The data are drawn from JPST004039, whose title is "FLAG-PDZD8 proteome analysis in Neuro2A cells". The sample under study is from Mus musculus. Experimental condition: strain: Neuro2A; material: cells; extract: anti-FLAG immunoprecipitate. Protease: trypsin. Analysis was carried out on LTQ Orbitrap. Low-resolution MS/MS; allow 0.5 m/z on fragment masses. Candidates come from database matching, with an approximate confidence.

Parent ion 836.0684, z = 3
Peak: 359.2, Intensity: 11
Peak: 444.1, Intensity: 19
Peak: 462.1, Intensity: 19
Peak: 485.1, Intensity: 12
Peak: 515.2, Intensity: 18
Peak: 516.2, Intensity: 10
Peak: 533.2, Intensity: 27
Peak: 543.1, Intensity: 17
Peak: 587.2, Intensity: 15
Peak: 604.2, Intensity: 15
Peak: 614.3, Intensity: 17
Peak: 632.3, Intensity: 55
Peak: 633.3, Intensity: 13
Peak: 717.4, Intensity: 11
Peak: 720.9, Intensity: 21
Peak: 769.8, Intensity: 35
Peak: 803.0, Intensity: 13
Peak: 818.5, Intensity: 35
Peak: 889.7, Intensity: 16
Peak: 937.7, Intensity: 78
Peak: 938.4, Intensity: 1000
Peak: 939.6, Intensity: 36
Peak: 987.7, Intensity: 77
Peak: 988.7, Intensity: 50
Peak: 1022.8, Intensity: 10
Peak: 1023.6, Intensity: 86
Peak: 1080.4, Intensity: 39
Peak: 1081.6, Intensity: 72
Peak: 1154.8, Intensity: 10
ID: AGAFDAVPC(pam)YHWSAGGKGSVDLAR (prob. 35%)
Observed mass: 2505.183 Da
Interpreted peaks:
533.2 b6
632.3 b7
633.3 b7 isotope
769.8 y21+++
938.4 y17++
987.7 y18++
1080.4 y20++